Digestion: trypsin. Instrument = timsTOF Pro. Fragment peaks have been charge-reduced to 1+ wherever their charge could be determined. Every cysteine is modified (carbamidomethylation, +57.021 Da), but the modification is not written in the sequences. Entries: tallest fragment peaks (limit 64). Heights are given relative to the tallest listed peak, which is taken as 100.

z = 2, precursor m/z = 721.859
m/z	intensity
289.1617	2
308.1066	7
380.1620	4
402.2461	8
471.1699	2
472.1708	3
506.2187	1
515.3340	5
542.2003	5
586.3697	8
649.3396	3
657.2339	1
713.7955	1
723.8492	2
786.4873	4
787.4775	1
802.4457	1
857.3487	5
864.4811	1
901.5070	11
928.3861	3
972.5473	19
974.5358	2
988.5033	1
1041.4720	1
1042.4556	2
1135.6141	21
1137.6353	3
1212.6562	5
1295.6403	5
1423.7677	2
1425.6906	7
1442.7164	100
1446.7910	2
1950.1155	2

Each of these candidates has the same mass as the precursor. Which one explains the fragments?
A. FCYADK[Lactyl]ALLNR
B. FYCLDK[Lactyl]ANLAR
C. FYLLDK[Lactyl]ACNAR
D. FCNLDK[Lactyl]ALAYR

Candidate A: FCYADK[Lactyl]ALLNR. Count the b and y ions that match: 15 for A, 3 for B, 1 for C and 3 for D.

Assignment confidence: fairly high
Peak labels: 289.1617 y2, 308.1066 b2, 402.2461 y3, 471.1699 b3, 515.3340 y4, 586.3697 y5, 657.2339 b5, 786.4873 y6, 857.3487 b6, 901.5070 y7, 928.3861 b7, 972.5473 y8, 1041.4720 b8, 1135.6141 y9, 1295.6403 y10, 1442.7164 parent